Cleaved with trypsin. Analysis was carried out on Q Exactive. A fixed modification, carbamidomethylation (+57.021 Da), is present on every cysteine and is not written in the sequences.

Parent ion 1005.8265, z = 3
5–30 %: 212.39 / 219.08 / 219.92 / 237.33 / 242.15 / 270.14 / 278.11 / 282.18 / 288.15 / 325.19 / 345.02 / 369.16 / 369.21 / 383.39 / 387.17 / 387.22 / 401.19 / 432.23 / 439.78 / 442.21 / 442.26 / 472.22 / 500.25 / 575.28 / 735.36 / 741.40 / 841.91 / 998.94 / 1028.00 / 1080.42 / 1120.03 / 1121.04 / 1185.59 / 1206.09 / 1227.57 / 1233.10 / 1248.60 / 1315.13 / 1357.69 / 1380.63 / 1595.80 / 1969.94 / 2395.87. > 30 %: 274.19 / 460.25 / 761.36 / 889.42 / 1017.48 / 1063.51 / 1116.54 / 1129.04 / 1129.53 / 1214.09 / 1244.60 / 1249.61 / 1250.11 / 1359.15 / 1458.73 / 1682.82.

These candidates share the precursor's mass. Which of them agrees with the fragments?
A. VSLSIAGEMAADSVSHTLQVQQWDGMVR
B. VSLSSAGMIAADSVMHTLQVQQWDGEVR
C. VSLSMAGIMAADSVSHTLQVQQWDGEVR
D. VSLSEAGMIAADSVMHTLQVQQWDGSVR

C = VSLSMAGIMAADSVSHTLQVQQWDGEVR. Compare the matched b and y ions: 3 for A, 13 for B, 21 for C and 4 for D.

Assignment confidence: almost certain
Annotation: 460.25 (y4), 1250.11 (y23++ isotope), 1017.48 (y8), 1214.09 (y22++), 1129.53 (b12-H2O), 1244.60 (y10), 1682.82 (y14), 1458.73 (y12), 1116.54 (y9), 274.19 (y2), 1063.51 (y19++), 1249.61 (y23++), 1129.04 (y20++), 761.36 (y6), 889.42 (y7), 1595.80 (y13), 1315.13 (y24++), 282.18 (b3-H2O), 1357.69 (y11), 575.28 (y5), 270.14 (internal SLS-H2O), 369.21 (b4-H2O), 1120.03 (y20-H2O++), 1185.59 (y21++), 1227.57 (y10-NH3), 387.22 (b4), 219.08 (internal SM), 1028.00 (y18++), 841.91 (y14++), 741.40 (b8-H2O), 288.15 (internal SLS), 242.15 (internal LQ), 500.25 (b5-H2O)